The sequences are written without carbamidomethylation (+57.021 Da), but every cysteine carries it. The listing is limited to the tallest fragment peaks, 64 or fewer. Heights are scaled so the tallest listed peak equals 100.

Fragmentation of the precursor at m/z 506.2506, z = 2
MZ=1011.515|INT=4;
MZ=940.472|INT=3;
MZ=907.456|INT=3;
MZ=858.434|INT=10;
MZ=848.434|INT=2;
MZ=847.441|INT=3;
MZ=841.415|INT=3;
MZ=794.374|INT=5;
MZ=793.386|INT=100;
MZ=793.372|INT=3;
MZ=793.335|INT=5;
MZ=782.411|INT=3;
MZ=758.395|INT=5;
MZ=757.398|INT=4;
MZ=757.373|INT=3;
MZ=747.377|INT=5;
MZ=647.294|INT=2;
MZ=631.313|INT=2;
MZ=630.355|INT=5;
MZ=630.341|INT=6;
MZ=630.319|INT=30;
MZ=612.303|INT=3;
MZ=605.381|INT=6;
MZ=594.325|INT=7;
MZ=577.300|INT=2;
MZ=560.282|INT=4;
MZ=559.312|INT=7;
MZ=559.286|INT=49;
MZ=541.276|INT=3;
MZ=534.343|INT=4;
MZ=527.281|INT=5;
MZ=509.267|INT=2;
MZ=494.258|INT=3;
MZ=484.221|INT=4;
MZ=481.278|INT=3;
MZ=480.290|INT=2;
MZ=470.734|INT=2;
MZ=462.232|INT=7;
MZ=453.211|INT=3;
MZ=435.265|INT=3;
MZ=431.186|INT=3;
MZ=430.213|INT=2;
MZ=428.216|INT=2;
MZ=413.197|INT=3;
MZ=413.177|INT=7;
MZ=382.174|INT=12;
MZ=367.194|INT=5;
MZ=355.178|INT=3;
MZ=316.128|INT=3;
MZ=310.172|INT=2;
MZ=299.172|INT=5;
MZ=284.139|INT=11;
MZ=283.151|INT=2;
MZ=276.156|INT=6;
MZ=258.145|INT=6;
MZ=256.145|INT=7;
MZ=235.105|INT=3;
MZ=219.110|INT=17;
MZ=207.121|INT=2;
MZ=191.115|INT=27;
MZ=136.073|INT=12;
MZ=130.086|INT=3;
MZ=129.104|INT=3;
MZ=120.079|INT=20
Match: AFYAPWEK
Confidence: 0.99
Competing matches: none in contention
Mods: none; Elemental formula: C51H66N10O12; Precursor mass error: +0.5 ppm; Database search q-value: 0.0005; Precursor neutral mass: 1010.487 Da; Residues the ladder does not order: E7-K8
Matched peaks: 120.079 is imm(F) | 130.086 is y1-NH3 | 136.073 is imm(Y) | 191.115 is a2 | 219.110 is b2 | 235.105 is internal YA | 256.145 is internal PW-CO | 258.145 is y2-H2O | 276.156 is y2 | 284.139 is internal PW | 316.128 is internal WE | 355.178 is internal APW | 382.174 is b3 | 413.177 is internal PWE | 453.211 is b4 | 462.232 is y3 | 470.734 is y7 2+ | 484.221 is internal APWE | 541.276 is y4-H2O | 559.286 is y4 | 612.303 is y5-H2O | 630.319 is y5 | 793.386 is y6 | 940.472 is y7

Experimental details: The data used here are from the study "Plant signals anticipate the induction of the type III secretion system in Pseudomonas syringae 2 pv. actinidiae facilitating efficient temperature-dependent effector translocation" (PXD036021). The sample was sourced from Pseudomonas syringae. Sample details: material: culture supernatant (secretome); medium: hrp-inducing minimal medium (HIM). For digestion, trypsin was used. The mass spectrometer was TripleTOF 5600.